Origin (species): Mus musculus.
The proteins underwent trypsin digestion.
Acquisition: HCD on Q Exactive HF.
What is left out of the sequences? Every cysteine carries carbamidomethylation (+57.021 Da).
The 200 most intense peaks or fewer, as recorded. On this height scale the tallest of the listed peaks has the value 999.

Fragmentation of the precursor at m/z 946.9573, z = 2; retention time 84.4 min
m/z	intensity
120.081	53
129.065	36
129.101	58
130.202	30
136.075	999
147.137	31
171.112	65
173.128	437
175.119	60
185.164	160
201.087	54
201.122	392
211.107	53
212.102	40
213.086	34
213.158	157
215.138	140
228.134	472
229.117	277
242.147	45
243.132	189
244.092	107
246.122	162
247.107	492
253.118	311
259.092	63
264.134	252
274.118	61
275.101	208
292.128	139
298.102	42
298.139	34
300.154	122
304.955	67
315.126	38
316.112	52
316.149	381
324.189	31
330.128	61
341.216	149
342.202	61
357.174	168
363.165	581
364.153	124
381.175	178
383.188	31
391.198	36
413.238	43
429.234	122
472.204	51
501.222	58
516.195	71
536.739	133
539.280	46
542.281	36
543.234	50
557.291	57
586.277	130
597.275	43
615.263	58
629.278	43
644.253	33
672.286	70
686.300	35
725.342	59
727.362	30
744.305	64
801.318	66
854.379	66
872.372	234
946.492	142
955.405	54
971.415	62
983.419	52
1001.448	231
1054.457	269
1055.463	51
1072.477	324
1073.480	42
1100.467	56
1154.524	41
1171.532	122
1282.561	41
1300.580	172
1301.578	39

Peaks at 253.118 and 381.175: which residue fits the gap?
The gap equals 128.057 and corresponds to glutamine (Q), which has a residue mass of 128.059.

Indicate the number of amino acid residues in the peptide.
A total of 17 residues.

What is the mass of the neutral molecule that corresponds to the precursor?
In daltons, 1891.900, from (m/z − 1.00728) × 2.

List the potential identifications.
TVDLQDAEEAVELVQYA - 99%

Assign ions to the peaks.
y2 (253.118); y3 (381.175); b2 (201.122); b3 (316.149); b4 (429.234); b5 (557.291); b9 (1001.448); b10 (1072.477); b11 (1171.532); b12 (1300.580); y3-18 (363.165); y3-17 (364.153); b3-18 (298.139); b5-18 (539.280); b7-18 (725.342); b8-18 (854.379); b9-18 (983.419); b10-18 (1054.457); b11-17 (1154.524); b12-18 (1282.561); a2 (173.128); AV internal (171.112); LV-28 internal (185.164); AE internal (201.087); LV internal (213.158); EL-28 internal (215.138); VQ internal (228.134); DL internal (229.117); LQ internal (242.147); EL internal (243.132); QD internal (244.092); EE internal (259.092); QY-28 internal (264.134); QY internal (292.128); DAE-18 internal (298.102); EAV internal (300.154); QDA internal (315.126); DAE internal (316.112); VEL-18 internal (324.189); AEE internal (330.128); LVQ internal (341.216); VEL internal (342.202); DLQ internal (357.174); VQY internal (391.198); AVEL internal (413.238); DLQD internal (472.204); imm. Y (136.075); b10-18 isotope (1055.463); b10 isotope (1073.480); b12 isotope (1301.578)